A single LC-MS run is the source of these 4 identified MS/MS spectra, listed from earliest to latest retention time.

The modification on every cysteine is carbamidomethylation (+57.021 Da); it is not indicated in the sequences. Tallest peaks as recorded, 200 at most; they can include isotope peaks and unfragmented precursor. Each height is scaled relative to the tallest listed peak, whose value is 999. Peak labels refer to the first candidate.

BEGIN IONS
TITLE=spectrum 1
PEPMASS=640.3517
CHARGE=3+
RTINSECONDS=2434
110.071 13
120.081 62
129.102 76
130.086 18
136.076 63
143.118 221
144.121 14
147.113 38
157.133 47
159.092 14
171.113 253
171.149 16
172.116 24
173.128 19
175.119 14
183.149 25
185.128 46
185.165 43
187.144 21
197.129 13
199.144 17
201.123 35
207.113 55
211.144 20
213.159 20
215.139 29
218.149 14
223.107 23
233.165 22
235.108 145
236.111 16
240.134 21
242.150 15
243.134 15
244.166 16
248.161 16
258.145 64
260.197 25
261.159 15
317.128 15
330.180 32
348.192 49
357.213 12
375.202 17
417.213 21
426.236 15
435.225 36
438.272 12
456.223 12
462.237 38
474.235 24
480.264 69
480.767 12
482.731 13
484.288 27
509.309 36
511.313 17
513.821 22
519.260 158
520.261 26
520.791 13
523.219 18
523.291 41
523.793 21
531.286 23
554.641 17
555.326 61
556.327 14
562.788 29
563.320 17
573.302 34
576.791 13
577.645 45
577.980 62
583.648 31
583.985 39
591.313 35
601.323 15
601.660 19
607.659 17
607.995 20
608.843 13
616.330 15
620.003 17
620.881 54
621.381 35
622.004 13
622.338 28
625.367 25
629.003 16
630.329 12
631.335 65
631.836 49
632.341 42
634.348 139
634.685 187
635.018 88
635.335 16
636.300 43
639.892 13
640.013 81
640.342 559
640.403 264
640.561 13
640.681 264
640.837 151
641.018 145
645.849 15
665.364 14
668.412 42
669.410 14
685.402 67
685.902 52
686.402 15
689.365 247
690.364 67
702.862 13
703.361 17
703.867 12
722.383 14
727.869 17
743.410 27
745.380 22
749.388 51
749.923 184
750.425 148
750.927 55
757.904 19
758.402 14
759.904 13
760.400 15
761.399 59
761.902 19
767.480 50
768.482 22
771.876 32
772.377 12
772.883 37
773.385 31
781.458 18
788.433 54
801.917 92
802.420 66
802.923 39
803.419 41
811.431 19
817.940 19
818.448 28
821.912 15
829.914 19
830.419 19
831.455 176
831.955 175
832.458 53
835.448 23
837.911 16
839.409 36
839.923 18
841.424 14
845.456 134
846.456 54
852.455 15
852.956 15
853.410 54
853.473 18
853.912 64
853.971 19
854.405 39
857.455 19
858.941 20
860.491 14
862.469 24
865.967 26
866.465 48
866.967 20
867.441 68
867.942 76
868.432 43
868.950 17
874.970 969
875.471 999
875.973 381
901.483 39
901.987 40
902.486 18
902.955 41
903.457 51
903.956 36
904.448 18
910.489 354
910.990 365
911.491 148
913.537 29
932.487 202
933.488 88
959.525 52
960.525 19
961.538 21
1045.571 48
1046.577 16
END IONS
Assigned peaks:
immonium H	110.071
immonium F	120.081
y1-H2O	129.102
y1-NH3	130.086
immonium Y	136.076
a2	143.118
a2 13C	144.121
y1	147.113
int. LA-CO	157.133
b2	171.113
b2 13C	172.116
int. LA	185.128
int. IV-CO	185.165
int. IV	213.159
b3-H2O	240.134
b3	258.145
y2	260.197
b8-H2O(2+)	482.731
y4	484.288
y14(3+)	554.641
y5	555.326
y5 13C	556.327
b10(2+)	576.791
y15(3+)	583.648
y15(3+) 13C	583.985
y11(2+)	620.881
y11(2+) 13C	621.381
p-H2O(3+)	634.348
p-H2O(3+) 13C	634.685
p-H2O(3+) 13C2	635.018
y6	668.412
y6 13C	669.410
y12(2+)	685.402
y12(2+) 13C	685.902
y12(2+) 13C2	686.402
y13(2+)	749.923
y13(2+) 13C	750.425
y13(2+) 13C2	750.927
y7	767.480
y7 13C	768.482
b15-NH3(2+)	821.912
y14(2+)	831.455
y14(2+) 13C	831.955
y14(2+) 13C2	832.458
y15-H2O(2+)	865.967
y15-NH3(2+)	866.465
y15-NH3(2+) 13C	866.967
y15(2+)	874.970
y15(2+) 13C	875.471
y15(2+) 13C2	875.973
y16-H2O(2+)	901.483
y16-H2O(2+) 13C	901.987
y16-H2O(2+) 13C2	902.486
y16(2+)	910.489
y16(2+) 13C	910.990
y16(2+) 13C2	911.491
Candidates: {"VASYEEFRGIVLASHLK": 0.99}
Calculated mass: 1918.0312 Da
Precursor mass error: +1.1 ppm

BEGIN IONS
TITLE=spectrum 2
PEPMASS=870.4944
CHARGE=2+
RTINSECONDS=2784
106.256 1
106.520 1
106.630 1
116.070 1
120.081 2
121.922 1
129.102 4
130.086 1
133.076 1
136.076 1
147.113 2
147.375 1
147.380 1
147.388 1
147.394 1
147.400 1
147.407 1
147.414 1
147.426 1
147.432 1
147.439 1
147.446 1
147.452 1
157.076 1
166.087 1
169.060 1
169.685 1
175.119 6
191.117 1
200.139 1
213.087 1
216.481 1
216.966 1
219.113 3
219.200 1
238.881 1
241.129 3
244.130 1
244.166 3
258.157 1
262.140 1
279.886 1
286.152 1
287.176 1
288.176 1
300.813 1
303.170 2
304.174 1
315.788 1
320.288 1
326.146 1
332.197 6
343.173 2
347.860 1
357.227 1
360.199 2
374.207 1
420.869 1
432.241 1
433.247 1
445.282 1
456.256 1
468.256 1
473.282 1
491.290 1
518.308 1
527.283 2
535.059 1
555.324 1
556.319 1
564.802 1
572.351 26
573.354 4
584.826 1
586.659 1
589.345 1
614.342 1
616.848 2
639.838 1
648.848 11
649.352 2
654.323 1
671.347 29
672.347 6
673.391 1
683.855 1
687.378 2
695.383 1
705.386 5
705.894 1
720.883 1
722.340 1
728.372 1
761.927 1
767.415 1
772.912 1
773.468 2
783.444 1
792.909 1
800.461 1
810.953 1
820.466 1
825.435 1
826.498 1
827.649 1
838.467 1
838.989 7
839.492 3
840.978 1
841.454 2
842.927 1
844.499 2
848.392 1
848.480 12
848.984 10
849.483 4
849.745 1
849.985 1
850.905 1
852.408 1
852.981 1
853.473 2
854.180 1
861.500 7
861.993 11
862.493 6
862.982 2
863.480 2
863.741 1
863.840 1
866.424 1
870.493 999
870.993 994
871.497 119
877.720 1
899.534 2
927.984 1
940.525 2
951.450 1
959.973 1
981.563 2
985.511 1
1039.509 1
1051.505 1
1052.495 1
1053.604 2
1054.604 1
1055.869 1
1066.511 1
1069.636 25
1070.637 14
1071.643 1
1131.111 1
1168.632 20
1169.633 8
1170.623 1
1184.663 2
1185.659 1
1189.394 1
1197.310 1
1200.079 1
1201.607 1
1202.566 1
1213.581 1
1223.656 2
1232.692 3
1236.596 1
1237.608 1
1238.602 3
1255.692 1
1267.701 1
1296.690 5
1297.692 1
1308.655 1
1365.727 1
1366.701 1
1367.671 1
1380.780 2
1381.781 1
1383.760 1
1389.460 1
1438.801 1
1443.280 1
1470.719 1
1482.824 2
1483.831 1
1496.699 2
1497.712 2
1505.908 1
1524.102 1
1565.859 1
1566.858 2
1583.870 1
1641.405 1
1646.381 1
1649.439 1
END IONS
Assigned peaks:
y1	175.119
b2-NH3	241.129
b2	258.157
y2-NH3	286.152
y3-NH3	343.173
b3	357.227
y3	360.199
y4-NH3	456.256
b5-NH3	468.256
y4	473.282
b11-H2O(2+)	518.308
y5-NH3	555.324
b6	556.319
y5	572.351
y5 13C	573.354
b12(2+)	584.826
b7-NH3	654.323
b7	671.347
b7 13C	672.347
y6	687.378
b8	728.372
b16(2+)	783.444
y7	800.461
y16-H2O(2+)	810.953
b9	841.454
p(2+)	870.493
p(2+) 13C	870.993
p(2+) 13C2	871.497
y8	899.534
b10	940.525
b11	1053.604
b11 13C	1054.604
y10	1069.636
y10 13C	1070.637
y10 13C2	1071.643
b12	1168.632
b12 13C	1169.633
y11	1184.663
y11 13C	1185.659
y12	1255.692
b13	1267.701
b14	1380.780
b14 13C	1381.781
y14	1383.760
y15	1482.824
y15 13C	1483.831
b16	1565.859
b16 13C	1566.858
Candidates: {"TRVGAADGLVLDVLGQR": 0.99}
Calculated mass: 1738.9690 Da
Precursor mass error: +3.0 ppm

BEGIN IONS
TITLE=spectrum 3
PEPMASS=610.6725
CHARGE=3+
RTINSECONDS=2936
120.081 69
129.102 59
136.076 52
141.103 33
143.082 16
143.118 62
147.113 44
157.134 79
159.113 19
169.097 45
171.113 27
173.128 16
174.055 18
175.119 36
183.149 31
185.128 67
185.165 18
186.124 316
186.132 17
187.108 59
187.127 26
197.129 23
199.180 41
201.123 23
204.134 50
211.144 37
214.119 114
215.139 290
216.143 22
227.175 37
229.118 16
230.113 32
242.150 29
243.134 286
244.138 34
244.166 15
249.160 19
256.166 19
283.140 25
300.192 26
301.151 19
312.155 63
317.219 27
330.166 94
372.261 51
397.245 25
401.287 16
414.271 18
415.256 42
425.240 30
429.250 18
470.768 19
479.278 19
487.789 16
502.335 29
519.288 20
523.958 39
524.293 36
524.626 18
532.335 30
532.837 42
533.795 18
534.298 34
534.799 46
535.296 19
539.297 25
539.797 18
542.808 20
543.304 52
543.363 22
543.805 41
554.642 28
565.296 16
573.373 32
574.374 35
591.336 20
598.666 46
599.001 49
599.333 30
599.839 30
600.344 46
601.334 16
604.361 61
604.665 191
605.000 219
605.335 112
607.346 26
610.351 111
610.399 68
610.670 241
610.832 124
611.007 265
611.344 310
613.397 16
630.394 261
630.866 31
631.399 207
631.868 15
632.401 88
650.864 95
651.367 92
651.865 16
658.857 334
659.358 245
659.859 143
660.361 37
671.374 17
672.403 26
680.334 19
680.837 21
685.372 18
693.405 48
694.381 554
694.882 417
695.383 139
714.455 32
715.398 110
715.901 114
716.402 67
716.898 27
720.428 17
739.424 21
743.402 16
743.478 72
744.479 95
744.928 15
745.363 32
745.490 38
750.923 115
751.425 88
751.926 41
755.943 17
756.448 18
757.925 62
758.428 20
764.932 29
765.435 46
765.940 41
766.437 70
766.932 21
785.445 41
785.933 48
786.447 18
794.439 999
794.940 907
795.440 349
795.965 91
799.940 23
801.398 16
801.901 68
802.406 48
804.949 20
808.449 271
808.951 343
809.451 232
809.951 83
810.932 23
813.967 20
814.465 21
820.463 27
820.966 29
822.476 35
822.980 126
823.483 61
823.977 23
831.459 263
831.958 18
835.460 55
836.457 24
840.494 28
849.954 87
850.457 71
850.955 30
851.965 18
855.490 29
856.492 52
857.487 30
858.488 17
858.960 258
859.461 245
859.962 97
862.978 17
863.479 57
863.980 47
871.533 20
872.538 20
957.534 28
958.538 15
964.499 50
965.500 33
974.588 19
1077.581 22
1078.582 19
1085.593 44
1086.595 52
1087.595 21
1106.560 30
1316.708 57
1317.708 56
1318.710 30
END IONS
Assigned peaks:
y1-H2O	129.102
int. LG-CO	143.118
y1	147.113
y3(2+)	159.113
int. LG	171.113
int. SL-CO	173.128
y2-H2O	186.124
y2-NH3	187.108
y2-H2O 13C	187.127
int. SL	201.123
y2	204.134
a2	215.139
a2 13C	216.143
b2	243.134
b2 13C	244.138
y3-NH3	300.192
b3-H2O	312.155
y3	317.219
b3	330.166
b4-H2O	425.240
p-H2O(3+)	604.665
p-H2O(3+) 13C	605.000
p-H2O(3+) 13C2	605.335
p(3+)	610.670
p(3+) 13C	611.007
p(3+) 13C2	611.344
y12(2+)	650.864
y12(2+) 13C	651.367
y12(2+) 13C2	651.865
y13-H2O(2+)	685.372
y13(2+)	694.381
y13(2+) 13C	694.882
y13(2+) 13C2	695.383
y14(2+)	750.923
y14(2+) 13C	751.425
y14(2+) 13C2	751.926
y15-NH3(2+)	785.933
y15(2+)	794.439
y15(2+) 13C	794.940
y15(2+) 13C2	795.440
y16-H2O(2+)	849.954
y16-H2O(2+) 13C	850.457
y16-H2O(2+) 13C2	850.955
y8-H2O	855.490
y16(2+)	858.960
y16(2+) 13C	859.461
y16(2+) 13C2	859.962
Candidates: {"LESLSGVRDEISQVLGK": 0.99}
Calculated mass: 1828.9894 Da
Precursor mass error: +3.4 ppm

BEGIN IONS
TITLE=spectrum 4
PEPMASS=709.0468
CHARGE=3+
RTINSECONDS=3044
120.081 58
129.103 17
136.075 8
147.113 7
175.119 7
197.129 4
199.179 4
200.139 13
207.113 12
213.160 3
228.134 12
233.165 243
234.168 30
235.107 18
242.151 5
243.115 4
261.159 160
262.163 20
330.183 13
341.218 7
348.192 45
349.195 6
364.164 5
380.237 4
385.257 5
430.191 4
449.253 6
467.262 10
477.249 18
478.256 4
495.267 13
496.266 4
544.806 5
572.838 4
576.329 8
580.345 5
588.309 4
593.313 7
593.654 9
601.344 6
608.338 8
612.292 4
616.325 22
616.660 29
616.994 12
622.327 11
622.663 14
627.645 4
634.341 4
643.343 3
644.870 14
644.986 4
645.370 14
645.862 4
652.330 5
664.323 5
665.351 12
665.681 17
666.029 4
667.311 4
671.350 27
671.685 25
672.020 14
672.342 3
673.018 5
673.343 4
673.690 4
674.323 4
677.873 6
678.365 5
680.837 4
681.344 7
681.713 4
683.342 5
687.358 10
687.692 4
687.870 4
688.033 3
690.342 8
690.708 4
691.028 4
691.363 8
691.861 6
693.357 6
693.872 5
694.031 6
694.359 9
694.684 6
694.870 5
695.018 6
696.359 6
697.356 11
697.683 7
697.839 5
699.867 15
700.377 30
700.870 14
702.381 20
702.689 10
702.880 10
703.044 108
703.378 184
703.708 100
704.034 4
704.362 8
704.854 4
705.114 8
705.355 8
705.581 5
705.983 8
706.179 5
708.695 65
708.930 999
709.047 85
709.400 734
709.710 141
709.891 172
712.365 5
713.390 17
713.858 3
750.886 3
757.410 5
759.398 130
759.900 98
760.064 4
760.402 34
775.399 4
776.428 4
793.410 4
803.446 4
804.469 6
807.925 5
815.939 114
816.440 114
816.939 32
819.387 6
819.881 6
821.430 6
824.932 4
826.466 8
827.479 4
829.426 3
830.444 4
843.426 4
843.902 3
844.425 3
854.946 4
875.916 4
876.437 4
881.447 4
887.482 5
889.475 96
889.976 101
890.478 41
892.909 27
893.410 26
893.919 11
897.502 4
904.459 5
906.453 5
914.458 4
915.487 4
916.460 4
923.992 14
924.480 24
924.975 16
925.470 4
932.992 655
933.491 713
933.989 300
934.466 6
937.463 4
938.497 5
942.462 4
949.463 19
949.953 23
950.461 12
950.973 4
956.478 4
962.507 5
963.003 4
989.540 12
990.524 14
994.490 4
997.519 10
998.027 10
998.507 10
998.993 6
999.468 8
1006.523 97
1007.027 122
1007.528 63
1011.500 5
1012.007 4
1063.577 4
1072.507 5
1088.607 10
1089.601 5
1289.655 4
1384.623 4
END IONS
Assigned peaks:
immonium F	120.081
immonium Y	136.075
y1	175.119
y3-NH3(2+)	200.139
int. FS-CO	207.113
int. IV	213.160
int. IN	228.134
a2	233.165
a2 13C	234.168
int. FS	235.107
b2	261.159
b2 13C	262.163
b3-H2O	330.183
b3	348.192
b3 13C	349.195
int. INDS	430.191
a4	467.262
b4-H2O	477.249
b4-H2O 13C	478.256
b4	495.267
b4 13C	496.266
y8(2+)	544.806
y4	576.329
y9(2+)	601.344
b5	608.338
y15(3+)	622.327
y15(3+) 13C	622.663
y10(2+)	644.870
y10(2+) 13C	645.370
y16(3+)	671.350
y16(3+) 13C	671.685
y16(3+) 13C2	672.020
y11-NH3(2+)	693.872
y5-NH3	696.359
y11(2+)	702.381
y11(2+) 13C	702.880
p-H2O(3+)	703.044
p-NH3(3+)	703.378
p-NH3(3+) 13C	703.708
b6-NH3	705.355
p(3+)	709.047
y5	713.390
y12-NH3(2+)	750.886
y12(2+)	759.398
y12(2+) 13C	759.900
y12(2+) 13C2	760.402
b13(2+)	775.399
y13(2+)	815.939
y13(2+) 13C	816.440
y13(2+) 13C2	816.939
y6	826.466
y14(2+)	889.475
y14(2+) 13C	889.976
y14(2+) 13C2	890.478
y15-H2O(2+)	923.992
y15-NH3(2+)	924.480
y15-NH3(2+) 13C	924.975
y15-NH3(2+) 13C2	925.470
y15(2+)	932.992
y15(2+) 13C	933.491
y15(2+) 13C2	933.989
y7	989.540
y16-H2O(2+)	997.519
y16-H2O(2+) 13C	998.027
y16(2+)	1006.523
y16(2+) 13C	1007.027
y16(2+) 13C2	1007.528
y8	1088.607
y8 13C	1089.601
Candidates: {"IFSFINDSIVYLHCKLR": 0.99}
Calculated mass: 2124.1190 Da
Precursor mass error: -0.2 ppm

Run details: Sample details: run type: standard. MS/MS fragmentation: HCD. Sample: chemically synthesised peptides.